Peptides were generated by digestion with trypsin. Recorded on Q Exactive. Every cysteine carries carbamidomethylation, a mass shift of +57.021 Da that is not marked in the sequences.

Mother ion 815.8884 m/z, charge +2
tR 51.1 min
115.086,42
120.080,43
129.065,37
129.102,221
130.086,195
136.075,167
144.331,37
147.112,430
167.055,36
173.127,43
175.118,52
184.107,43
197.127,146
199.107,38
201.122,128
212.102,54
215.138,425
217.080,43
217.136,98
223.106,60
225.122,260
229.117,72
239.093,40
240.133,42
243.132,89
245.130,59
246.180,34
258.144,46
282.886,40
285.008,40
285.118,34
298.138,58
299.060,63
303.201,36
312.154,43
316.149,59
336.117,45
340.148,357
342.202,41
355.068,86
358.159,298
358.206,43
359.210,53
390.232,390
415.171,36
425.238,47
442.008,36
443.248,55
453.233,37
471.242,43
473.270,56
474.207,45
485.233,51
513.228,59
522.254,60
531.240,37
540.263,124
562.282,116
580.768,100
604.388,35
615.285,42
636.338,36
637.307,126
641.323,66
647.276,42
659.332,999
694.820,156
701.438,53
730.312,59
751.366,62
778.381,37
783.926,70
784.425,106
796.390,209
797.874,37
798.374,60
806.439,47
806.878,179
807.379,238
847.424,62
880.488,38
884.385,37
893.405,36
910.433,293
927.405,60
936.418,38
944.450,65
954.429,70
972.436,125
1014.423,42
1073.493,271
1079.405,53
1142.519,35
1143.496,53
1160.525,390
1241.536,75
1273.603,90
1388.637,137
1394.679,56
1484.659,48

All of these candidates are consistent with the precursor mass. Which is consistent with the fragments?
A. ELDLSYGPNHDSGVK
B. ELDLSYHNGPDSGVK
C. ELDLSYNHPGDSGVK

Option C. Matched b and y ions per candidate: 18 for A, 20 for B and 22 for C.

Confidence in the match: almost certain, 99%
Peak annotations: 147.112 = y1, 246.180 = y2, 303.201 = y3, 390.232 = y4, 562.282 = y6, 659.332 = y7, 796.390 = y8, 910.433 = y9, 1073.493 = y10, 1160.525 = y11, 580.768 = y11^2+, 1273.603 = y12, 637.307 = y12^2+, 1388.637 = y13, 694.820 = y13^2+, 751.366 = y14^2+, 243.132 = b2, 358.159 = b3, 471.242 = b4, 972.436 = b8, 1241.536 = b11, 1484.659 = b14, 129.102 = y1-H2O, 130.086 = y1-NH3, 641.323 = y7-H2O, 778.381 = y8-H2O, 893.405 = y9-NH3, 1142.519 = y11-H2O, 1143.496 = y11-NH3, 225.122 = b2-H2O, 340.148 = b3-H2O, 453.233 = b4-H2O, 540.263 = b5-H2O, 954.429 = b8-H2O, 215.138 = a2, 443.248 = a4, 806.878 = p-H2O^2+, 807.379 = p-NH3^2+, 173.127 = internal LS-CO, 201.122 = internal LS, 229.117 = internal LD, 298.138 = internal DLS-H2O, 316.149 = internal DLS, 342.202 = internal LDL, 415.171 = internal YNH, 513.228 = internal PGDSGV, 136.075 = Y immonium